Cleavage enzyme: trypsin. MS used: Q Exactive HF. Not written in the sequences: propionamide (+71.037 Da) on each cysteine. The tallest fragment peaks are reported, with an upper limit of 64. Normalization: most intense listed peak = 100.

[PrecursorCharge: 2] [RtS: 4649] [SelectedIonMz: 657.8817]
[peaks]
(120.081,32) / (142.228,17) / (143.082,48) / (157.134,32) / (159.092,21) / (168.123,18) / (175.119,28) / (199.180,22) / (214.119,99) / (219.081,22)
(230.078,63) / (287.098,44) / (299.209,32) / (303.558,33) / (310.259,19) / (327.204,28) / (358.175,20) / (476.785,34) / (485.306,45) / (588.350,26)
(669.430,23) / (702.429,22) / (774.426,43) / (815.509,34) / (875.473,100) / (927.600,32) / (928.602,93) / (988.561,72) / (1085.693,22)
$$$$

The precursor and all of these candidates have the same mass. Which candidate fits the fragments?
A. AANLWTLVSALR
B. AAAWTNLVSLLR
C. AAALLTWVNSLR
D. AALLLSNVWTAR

Result: C, AAALLTWVNSLR.

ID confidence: confident
Annotation: 875.473 [y7+] | 214.119 [b3+] | 988.561 [y8+] | 143.082 [b2+] | 774.426 [y6+] | 299.209 [a4+] | 327.204 [b4+] | 175.119 [y1+] | 588.350 [y5+] | 159.092 [immonium W]